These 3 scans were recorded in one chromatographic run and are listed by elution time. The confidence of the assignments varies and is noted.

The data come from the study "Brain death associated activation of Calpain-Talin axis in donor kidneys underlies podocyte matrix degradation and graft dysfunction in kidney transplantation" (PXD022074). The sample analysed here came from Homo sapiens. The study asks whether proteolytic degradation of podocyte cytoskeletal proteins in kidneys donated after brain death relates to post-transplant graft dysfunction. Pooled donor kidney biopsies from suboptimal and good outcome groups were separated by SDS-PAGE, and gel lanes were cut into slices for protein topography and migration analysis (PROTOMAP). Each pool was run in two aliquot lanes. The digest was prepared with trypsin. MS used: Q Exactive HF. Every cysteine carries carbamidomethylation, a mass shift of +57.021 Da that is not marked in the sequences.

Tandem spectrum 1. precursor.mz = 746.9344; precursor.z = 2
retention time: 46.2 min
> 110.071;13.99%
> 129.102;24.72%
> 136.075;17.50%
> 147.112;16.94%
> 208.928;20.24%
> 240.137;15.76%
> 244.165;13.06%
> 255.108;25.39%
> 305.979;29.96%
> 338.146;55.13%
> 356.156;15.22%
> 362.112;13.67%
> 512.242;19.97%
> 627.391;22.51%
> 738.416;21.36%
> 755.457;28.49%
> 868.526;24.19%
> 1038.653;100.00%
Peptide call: (+26.02)-NNTVGLIQLNRPK (confidence 0.90)
Theoretical neutral mass: 1491.8522 Da | Precursor error: +1.4 ppm | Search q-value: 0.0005
Matched peaks: 129.10 y1-H2O, 147.11 y1, 244.17 y2, 255.11 b2, 338.15 b3-H2O, 356.16 b3, 512.24 b5, 627.39 y5, 738.42 b7, 755.46 y6, 868.53 y7, 1038.65 y9

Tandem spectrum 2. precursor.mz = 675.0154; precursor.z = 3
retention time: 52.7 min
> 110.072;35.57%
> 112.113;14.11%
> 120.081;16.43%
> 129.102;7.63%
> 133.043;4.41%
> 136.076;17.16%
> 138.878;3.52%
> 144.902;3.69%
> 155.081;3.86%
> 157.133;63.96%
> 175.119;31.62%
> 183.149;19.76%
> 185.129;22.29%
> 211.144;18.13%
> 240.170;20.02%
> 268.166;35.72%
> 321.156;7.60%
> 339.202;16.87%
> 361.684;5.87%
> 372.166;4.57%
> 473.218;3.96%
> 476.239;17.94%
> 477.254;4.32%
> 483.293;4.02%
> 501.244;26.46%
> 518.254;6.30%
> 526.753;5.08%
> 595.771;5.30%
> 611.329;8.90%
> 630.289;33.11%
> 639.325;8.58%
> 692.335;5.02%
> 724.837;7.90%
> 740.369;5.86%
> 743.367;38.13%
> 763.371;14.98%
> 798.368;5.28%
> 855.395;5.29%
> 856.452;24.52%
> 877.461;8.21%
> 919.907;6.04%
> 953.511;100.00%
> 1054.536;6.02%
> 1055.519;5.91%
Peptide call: (+26.02)-LQAYHTQTTPLIEYYR (confidence 0.90)
Theoretical neutral mass: 2022.0211 Da | Precursor error: +1.6 ppm | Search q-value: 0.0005
Matched peaks: 110.07 Imm-H, 112.11 a1, 136.08 Imm-Y, 175.12 y1, 183.15 internal-PL-CO, 211.14 internal-PL, 240.17 a2, 268.17 b2, 321.16 y2-NH3, 339.20 b3, 361.68 b6-H2O++, 372.17 internal-AYH, 476.24 b8-H2O++, 477.25 y7++, 501.24 y3, 526.75 b9-H2O++, 611.33 a5, 630.29 y4, 639.33 b5, 740.37 b6, 743.37 y5, 856.45 y6, 953.51 y7, 1054.54 y8

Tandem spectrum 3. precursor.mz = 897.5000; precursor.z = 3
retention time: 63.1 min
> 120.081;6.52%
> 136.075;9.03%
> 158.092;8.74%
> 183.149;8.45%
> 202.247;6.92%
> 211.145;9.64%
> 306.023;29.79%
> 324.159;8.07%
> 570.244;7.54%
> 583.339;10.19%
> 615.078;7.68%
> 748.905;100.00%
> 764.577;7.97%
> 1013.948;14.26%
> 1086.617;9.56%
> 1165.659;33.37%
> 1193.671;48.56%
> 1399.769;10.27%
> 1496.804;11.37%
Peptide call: NAEGKRPVELVPPESPLAQLFLER picked at isotope +1 (confidence 0.60); else something unlisted (confidence 0.40)
Matched peaks: 120.08 Imm-F, 158.09 a2, 183.15 internal-PL-CO, 211.15 internal-PL, 748.91 y13++, 1086.62 y9, 1165.66 a11, 1193.67 b11, 1399.77 y12, 1496.80 y13